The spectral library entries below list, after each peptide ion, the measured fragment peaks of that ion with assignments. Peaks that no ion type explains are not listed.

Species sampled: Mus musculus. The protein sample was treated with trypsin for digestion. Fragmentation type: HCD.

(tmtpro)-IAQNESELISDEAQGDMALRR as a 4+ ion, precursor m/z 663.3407
175.119 33 y1
199.071 12 internal-ES-H2O
217.082 18 internal-ES
226.082 17 internal-NE-H2O
244.093 18 internal-NE
323.694 12 y5²⁺
330.166 12 internal-SEL
418.299 70 b1
489.336 71 b2
509.266 17 y9²⁺
573.788 61 y10²⁺
617.395 68 b3
631.301 16 y11²⁺
646.381 24 y5
674.817 100 y12²⁺
731.360 89 y13²⁺
731.440 26 b4
787.901 53 y14²⁺
801.405 13 y7-NH3
852.422 35 y15²⁺
860.481 16 b5
895.938 67 y16²⁺
1076.556 14 b7
Certainty: very high, 99%

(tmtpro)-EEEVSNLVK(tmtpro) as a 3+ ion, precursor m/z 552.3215
184.071 2 internal-SN-H2O
200.139 7 internal-NL-CO
202.082 15 internal-SN
228.134 3 internal-NL
305.214 5 cleaved tag
315.167 3 internal-SNL
434.258 11 b1
451.321 97 y1
535.306 2 a2
550.390 66 y2
563.301 22 b2
663.475 9 y3
664.350 8 a3
674.332 4 b3-H2O
692.344 100 b3
763.416 5 a4
773.402 4 b4-H2O
777.519 4 y4
791.412 29 b4
860.433 25 b5-H2O
878.444 16 b5
964.490 4 a6
974.477 8 b6-H2O
992.487 30 b6
1105.573 3 b7
Certainty: very high, 99%